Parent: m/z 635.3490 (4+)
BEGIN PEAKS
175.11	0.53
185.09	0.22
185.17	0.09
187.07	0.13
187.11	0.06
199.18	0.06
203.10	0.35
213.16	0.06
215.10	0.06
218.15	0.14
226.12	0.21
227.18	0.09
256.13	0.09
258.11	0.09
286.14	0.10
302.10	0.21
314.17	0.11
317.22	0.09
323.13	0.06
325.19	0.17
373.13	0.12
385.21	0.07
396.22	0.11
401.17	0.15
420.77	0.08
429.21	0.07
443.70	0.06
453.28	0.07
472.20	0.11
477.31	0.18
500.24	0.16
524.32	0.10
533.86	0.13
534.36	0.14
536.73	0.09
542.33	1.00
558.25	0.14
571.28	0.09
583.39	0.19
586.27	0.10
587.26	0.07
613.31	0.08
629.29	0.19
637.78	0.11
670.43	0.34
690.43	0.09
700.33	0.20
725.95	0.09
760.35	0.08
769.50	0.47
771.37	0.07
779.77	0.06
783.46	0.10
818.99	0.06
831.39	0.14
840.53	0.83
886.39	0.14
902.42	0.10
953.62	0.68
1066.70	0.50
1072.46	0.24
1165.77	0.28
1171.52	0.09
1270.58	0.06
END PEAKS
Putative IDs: {"TTADNKEAAADADVVILAVKPQVAK": 0.99}
Modified residues: none
Mass error: -1.3 ppm
Explained intensity: 81%
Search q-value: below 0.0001
Source protein: Pyrroline-5-carboxylate reductase (FUG_LOCUS402546, A0A2H3GAS8)
Protein's organism: Gibberella zeae
Precursor neutral mass: 2537.367 Da
Residues whose order the peaks leave open: A3-E7, P21-Q22, A24-K25
Peak annotations: 175.11 = a2, 185.09 = b2-H2O, 185.17 = internal VI-CO, 187.07 = internal AD, 187.11 = internal DV-CO, 199.18 = internal IL-CO, 203.10 = b2, 213.16 = internal VI, 215.10 = internal DV, 218.15 = y2, 226.12 = internal PQ, 227.18 = internal IL, 256.13 = b3-H2O, 258.11 = internal AAD, 286.14 = internal ADV, 302.10 = internal DAD, 314.17 = internal DVV, 317.22 = y3, 325.19 = internal PQV, 373.13 = internal ADAD, 385.21 = internal ADVV, 396.22 = internal PQVA, 401.17 = internal DADV, 420.77 = y8(2+), 429.21 = internal ADNK, 453.28 = internal VKPQ, 477.31 = y9(2+), 533.86 = y10(2+), 534.36 = y10(2+)+i, 542.33 = y5, 583.39 = y11(2+), 637.78 = b13(2+), 670.43 = y6, 690.43 = y13(2+), 725.95 = y14(2+), 760.35 = b7, 769.50 = y7, 783.46 = y15(2+), 818.99 = y16(2+), 831.39 = b8, 840.53 = y8, 902.42 = b9, 953.62 = y9, 1066.70 = y10, 1165.77 = y11

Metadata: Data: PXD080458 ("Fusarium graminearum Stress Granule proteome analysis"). In terms of species, the sample is from Fusarium graminearum. The protein sample was treated with trypsin for digestion. The data come from Q Exactive.